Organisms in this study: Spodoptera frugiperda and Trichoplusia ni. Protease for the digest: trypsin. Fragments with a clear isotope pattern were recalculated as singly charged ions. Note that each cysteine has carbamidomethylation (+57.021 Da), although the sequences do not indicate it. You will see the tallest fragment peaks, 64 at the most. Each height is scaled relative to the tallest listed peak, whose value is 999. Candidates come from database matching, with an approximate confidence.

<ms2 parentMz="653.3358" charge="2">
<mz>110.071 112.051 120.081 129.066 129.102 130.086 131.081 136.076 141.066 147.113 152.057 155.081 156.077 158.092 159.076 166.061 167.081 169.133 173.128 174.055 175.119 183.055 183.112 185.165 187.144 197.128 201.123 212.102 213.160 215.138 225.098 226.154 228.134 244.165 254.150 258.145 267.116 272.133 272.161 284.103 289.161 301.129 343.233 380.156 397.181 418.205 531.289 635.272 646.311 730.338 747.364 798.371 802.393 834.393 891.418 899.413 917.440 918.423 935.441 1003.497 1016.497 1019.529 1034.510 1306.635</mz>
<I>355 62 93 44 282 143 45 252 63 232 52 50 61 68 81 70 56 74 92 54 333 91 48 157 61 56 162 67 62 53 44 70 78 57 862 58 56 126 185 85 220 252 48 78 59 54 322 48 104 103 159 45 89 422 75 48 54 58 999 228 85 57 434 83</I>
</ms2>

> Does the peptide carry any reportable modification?
No reportable modification.

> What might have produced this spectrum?
GTIVTSTDLENR [confident]

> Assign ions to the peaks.
a2 (131.08), b2-H2O (141.07), y1-NH3 (158.09), b2 (159.08), int. VT-CO (173.13), y1 (175.12), int. VT-H2O (183.11), int. IV-CO (185.17), int. TI-CO (187.14), int. TI-H2O (197.13), int. VT (201.12), int. IV (213.16), int. TI (215.14), a3 (244.17), b3-H2O (254.15), y2-NH3 (272.13), b3 (272.16), y2 (289.16), y3 (418.21), y4 (531.29), y5 (646.31), y6-NH3 (730.34), y6 (747.36), y7 (834.39), y8-H2O (917.44), y8-NH3 (918.42), y8 (935.44), y9-H2O (1016.50), y9 (1034.51)

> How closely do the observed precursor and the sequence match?
That is an error of -0.1 ppm, since the calculated m/z is 653.3359.

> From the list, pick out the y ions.
y1, y2, y3, y4, y5, y6, y7, y8 and y9.

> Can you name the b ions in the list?
b2 and b3.